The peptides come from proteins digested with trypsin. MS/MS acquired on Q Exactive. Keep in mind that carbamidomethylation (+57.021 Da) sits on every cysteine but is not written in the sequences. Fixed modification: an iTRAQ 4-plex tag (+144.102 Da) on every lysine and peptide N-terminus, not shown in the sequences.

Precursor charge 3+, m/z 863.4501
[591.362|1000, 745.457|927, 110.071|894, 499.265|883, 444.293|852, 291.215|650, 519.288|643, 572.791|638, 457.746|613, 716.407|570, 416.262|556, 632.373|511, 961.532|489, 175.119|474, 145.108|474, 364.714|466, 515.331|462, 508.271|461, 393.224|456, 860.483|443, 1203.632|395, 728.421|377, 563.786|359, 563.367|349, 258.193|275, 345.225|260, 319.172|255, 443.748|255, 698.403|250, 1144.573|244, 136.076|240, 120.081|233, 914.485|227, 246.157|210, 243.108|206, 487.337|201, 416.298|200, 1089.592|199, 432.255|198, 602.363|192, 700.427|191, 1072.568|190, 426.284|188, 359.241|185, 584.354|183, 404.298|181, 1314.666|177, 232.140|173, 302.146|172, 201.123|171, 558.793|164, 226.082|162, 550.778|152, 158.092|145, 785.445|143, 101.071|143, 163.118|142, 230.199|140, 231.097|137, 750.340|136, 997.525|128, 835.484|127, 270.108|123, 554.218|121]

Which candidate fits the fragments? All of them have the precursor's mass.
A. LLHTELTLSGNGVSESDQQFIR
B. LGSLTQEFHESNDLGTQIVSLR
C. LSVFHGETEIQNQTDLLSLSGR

C

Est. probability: 99%
Fragment assignments:
101.071: immonium Q
110.071: immonium H
120.081: immonium F
145.108: cleaved tag
158.092: y1-NH3
175.119: y1
201.123: internal LS
230.199: a1
231.097: internal ET
232.140: y2
243.108: internal QN
258.193: b1
302.146: y3-NH3
319.172: y3
345.225: b2
364.714: b5 2+
393.224: b6 2+
416.298: a3
426.284: b3-H2O
432.255: y4
444.293: b3
457.746: b7 2+
499.265: b8-H2O 2+
508.271: b8 2+
519.288: y5
563.367: a4
563.786: b9-H2O 2+
572.791: b9 2+
591.362: b4
632.373: y6
700.427: a5
728.421: b5
745.457: y7
785.445: b6
860.483: y8
914.485: b7
961.532: y9
997.525: b8-H2O
1072.568: y10-NH3
1089.592: y10
1144.573: b9
1203.632: y11
1314.666: y12-NH3